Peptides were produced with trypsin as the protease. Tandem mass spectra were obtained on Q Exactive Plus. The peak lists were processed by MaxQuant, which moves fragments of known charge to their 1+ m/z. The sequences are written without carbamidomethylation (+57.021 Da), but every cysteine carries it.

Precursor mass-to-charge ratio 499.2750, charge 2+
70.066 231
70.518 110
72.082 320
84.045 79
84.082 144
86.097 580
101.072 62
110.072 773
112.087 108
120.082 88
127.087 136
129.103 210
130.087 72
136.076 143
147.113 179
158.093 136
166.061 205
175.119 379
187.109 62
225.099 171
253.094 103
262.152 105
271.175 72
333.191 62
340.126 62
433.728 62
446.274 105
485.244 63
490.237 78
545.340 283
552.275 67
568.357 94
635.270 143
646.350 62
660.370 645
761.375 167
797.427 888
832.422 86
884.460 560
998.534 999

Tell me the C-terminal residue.
R, that is, arginine.

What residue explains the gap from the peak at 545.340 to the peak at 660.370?
It works out to 115.030, which fits aspartate (D) (residue mass 115.027).

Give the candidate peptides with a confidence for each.
1. ISHDVISAR - 0.99

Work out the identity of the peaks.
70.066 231 none
70.518 110 none
72.082 320 imm V
84.045 79 none
84.082 144 none
86.097 580 imm L/I
101.072 62 none
110.072 773 imm H
112.087 108 imm R-NH3
120.082 88 none
127.087 136 none
129.103 210 none
130.087 72 none
136.076 143 none
147.113 179 none
158.093 136 y1-NH3+
166.061 205 none
175.119 379 y1+
187.109 62 none
225.099 171 SH internal
253.094 103 HD internal
262.152 105 none
271.175 72 none
333.191 62 y3+
340.126 62 SHD internal
433.728 62 y8-H2O++
446.274 105 y4+
485.244 63 none
490.237 78 none
545.340 283 y5+
552.275 67 b5+
568.357 94 none
635.270 143 none
646.350 62 none
660.370 645 y6+
761.375 167 none
797.427 888 y7+
832.422 86 none
884.460 560 y8+
998.534 999 none